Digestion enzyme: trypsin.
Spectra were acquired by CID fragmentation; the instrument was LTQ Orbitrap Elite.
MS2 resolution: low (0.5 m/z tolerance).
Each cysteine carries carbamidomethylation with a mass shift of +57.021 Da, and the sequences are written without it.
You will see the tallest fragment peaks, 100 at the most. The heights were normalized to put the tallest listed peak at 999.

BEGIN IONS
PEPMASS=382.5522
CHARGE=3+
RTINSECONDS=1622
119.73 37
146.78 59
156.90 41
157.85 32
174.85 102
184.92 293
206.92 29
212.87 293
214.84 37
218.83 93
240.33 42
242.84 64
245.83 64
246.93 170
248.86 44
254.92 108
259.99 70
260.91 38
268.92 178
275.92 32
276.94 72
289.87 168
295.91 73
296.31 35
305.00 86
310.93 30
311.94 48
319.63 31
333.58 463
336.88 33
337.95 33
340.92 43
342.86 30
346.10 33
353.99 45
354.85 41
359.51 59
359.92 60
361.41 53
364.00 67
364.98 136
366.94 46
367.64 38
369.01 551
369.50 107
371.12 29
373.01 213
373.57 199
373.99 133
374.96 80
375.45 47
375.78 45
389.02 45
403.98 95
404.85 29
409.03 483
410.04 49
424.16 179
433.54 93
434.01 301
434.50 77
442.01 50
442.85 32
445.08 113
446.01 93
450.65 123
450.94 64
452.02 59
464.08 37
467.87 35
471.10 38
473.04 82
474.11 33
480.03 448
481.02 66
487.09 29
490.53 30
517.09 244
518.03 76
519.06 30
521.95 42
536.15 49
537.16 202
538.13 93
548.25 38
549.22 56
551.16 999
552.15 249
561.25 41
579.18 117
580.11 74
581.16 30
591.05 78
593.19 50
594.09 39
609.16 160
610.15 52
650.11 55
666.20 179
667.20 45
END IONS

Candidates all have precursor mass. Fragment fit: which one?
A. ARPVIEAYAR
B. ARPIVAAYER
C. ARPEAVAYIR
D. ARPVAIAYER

Answer: A
How many b and y ions does each candidate match? 17 for A, 7 for B, 5 for C and 6 for D.

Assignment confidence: 0.99
Peak assignments:
y1: 174.85
b5^2: 268.92
y5^2: 305.00
b6^2: 333.58
b7^2: 369.01
y3: 409.03
y3 isotope: 410.04
b4: 424.16
b8^2 or y8-H2O^2: 450.65
y4: 480.03
y4 isotope: 481.02
b5: 537.16
b5 isotope: 538.13
y5: 609.16
y5 isotope: 610.15
b6: 666.20
b6 isotope: 667.20